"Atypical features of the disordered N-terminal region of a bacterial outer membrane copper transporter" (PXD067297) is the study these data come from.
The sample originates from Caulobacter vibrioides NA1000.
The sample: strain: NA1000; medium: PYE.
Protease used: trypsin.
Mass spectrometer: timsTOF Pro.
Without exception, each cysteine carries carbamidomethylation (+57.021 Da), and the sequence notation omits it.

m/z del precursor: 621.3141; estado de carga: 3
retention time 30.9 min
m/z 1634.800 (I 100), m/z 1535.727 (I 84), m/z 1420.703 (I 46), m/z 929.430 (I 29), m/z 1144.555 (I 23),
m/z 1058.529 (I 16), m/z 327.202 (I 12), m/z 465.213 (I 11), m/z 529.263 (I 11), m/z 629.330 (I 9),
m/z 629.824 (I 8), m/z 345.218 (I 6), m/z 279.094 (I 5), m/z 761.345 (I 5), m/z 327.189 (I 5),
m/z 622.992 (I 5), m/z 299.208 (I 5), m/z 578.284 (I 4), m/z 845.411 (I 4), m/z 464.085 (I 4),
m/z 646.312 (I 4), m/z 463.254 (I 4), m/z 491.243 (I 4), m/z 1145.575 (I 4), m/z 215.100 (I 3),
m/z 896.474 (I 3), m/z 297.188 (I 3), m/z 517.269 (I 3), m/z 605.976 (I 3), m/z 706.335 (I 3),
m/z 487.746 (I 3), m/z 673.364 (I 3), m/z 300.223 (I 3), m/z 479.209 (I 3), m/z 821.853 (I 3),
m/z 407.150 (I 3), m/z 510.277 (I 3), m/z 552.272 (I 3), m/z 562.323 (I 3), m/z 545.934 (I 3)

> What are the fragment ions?
345.218 = y3, 646.312 = y6, 761.345 = y7, 929.430 = y9, 465.213 = y9(2+), 529.263 = y10(2+), 1144.555 = y11, 629.330 = y12(2+), 1420.703 = y13, 1535.727 = y14, 1634.800 = y15, 327.202 = b4, 299.208 = a4, 215.100 = int. VD, 279.094 = int. DY, 479.209 = int. DYLS

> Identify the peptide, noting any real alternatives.
AGVVDYLSKPADADDVAR
Chance of being right: 99%
Alternative assignments: none found

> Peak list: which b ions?
b4.